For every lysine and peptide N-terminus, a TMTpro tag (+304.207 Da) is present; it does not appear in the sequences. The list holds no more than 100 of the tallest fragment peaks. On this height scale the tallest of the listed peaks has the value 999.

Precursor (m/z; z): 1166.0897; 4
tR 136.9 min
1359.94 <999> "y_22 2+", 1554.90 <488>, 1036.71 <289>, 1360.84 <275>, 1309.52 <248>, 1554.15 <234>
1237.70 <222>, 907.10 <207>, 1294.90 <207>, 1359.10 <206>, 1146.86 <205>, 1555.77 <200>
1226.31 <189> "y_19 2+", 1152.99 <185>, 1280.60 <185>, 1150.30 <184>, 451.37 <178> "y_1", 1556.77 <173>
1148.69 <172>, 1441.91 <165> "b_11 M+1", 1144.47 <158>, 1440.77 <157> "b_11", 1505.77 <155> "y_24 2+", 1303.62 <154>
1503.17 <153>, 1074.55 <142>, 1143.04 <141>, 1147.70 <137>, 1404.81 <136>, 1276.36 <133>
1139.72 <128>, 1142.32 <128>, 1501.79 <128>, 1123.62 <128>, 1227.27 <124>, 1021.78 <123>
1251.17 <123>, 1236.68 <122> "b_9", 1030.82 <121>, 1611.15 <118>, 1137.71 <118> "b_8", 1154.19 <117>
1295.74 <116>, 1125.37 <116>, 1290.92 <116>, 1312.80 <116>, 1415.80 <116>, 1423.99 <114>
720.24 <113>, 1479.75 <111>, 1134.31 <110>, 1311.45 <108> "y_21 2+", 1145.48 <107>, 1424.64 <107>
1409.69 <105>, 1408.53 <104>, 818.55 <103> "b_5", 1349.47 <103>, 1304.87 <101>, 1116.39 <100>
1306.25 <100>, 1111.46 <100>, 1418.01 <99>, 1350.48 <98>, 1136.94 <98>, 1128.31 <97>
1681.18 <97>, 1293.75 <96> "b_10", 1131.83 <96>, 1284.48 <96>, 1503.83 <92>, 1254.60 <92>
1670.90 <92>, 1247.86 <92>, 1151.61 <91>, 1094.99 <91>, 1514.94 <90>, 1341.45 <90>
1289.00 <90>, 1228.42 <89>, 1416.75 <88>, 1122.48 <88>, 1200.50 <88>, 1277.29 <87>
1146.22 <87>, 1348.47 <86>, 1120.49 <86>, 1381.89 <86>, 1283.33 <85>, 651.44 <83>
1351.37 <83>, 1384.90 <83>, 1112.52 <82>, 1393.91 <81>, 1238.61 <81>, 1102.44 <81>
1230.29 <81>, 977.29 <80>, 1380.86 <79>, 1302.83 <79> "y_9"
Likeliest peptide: LQSGQFGDVGFNPYEPAVDFFSGDVMIHPVTN[+0.9840]RPADK
Confidence: tentative, 50%
Other contenders: LQSGQFGDVGFNPYEPAVDFFSGDVMIHPVTNR[+0.9840]PADK - doubtful, 15%; LQSGQFGDVGFN[+0.9840]PYEPAVDFFSGDVMIHPVTNRPADK - doubtful, 5%; LQSGQFGDVGFNPYEPAVDFFSGDVMIHPVTNRPADK with an M+1 precursor - doubtful, 5%

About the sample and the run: Origin (species): Homo sapiens. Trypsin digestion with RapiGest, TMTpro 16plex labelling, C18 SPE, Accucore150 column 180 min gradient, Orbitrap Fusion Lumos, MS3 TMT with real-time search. Conditions of this sample: strain: HEK293T; material: cultured cells; extract: AHA-labelled newly synthesized proteins, streptavidin enrichment. Protease for the digest: trypsin. Instrument: Orbitrap Fusion Lumos (fragmentation by CID). The fragment scans are low resolution (about ±0.5 m/z).